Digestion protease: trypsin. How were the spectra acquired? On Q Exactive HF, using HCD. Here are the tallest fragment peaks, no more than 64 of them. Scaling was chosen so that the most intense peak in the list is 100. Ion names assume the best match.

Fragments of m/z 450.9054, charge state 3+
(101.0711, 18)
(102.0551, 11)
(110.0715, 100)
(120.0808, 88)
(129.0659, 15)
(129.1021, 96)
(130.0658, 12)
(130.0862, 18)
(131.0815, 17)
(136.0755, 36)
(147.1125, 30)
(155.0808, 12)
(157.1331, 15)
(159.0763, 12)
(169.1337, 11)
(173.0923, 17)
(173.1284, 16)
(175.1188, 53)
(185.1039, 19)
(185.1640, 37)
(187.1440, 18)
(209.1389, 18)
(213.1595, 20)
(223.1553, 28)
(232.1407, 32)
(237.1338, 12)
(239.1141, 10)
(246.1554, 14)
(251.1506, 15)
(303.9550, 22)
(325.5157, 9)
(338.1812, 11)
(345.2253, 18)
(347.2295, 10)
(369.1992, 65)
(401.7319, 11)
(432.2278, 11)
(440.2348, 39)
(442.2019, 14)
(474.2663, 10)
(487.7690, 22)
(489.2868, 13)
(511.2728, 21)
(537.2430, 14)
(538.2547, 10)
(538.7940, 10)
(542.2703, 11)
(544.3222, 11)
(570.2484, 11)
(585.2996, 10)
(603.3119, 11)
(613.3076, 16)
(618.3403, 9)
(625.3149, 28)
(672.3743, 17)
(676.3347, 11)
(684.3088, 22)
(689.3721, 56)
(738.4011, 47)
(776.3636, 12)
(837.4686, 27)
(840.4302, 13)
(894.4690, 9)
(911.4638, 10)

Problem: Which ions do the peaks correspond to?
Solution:
175.1188,y1+
232.1407,y2+
369.1992,y3+
185.1039,y3++
440.2348,y4+
511.2728,y5+
625.3149,y6+
738.4011,y7+
837.4686,y8+
487.7690,y9++
129.0659,b2+
613.3076,b6+
840.4302,b8+
911.4638,b9+
603.3119,y11-NH3++
101.0711,a2+
185.1640,int(VL-CO)
209.1389,int(HV-CO)
213.1595,int(VL)
237.1338,int(HV)
239.1141,int(TH)
338.1812,int(THV)
110.0715,imm H
120.0808,imm F

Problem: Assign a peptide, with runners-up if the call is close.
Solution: AGFTHVLNAAHGR - very strong

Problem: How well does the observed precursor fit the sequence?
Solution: Calc. m/z 450.9057, error -0.7 ppm.